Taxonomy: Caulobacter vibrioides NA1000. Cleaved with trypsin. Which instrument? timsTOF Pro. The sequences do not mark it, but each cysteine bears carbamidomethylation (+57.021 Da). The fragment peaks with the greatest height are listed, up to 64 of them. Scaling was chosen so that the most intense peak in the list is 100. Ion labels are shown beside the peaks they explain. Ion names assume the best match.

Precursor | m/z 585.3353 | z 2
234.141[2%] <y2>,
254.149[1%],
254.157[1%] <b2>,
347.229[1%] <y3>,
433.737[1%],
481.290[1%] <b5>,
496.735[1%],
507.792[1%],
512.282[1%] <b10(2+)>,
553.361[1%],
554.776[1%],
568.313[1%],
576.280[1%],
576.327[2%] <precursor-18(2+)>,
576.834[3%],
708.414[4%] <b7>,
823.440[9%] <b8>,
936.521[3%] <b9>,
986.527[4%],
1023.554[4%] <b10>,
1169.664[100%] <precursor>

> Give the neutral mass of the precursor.
Using (m/z − 1.00728) × 2, the mass is 1168.656 Da.

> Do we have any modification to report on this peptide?
None to report.

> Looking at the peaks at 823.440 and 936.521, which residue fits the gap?
A gap of 113.081 fits leucine or isoleucine (L/I), residue mass 113.084.

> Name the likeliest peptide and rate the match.
RPGIGVQDLSK (prob. 0.99)

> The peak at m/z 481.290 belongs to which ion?
At m/z 481.290 the ion is b5, which denotes the first 5 residues (RPGIG), charge 1+.

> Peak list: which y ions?
y2 and y3.

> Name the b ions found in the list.
b2, b5, b7, b8, b9 and b10.

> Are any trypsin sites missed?
The peptide contains none.